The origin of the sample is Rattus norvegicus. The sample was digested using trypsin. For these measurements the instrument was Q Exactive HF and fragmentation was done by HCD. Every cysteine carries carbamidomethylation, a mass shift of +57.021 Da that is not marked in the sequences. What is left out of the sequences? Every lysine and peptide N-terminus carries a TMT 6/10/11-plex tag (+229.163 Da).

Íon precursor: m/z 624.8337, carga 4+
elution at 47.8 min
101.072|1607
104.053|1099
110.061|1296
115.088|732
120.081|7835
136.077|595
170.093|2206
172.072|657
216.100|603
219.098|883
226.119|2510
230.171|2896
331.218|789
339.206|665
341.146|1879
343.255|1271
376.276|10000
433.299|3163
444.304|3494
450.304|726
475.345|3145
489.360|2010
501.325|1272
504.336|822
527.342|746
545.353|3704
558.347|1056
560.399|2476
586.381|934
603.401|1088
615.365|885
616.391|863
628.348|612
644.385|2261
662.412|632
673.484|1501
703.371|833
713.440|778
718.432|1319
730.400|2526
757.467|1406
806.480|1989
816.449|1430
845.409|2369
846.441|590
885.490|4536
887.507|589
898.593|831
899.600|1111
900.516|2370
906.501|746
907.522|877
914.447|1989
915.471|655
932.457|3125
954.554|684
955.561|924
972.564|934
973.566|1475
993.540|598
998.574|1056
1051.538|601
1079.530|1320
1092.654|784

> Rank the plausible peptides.
#1 TLTPAGDLQETFSGMDQVK (firm)

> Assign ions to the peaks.
101.072 (Q immonium) | 104.053 (M immonium) | 120.081 (F immonium) | 226.119 (int PAG) | 230.171 (tag ion) | 331.218 (b1) | 341.146 (int PAGD) | 376.276 (y1) | 444.304 (b2) | 475.345 (y2) | 527.342 (b3-H2O) | 545.353 (b3) | 586.381 (y3-NH3) | 603.401 (y3) | 713.440 (b5) | 718.432 (y4) | 885.490 (b7) | 906.501 (y6) | 998.574 (b8)

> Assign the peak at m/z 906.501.
The peak at m/z 906.501 comes from y6, that is, the last 6 residues (GMDQVK), charge 1+.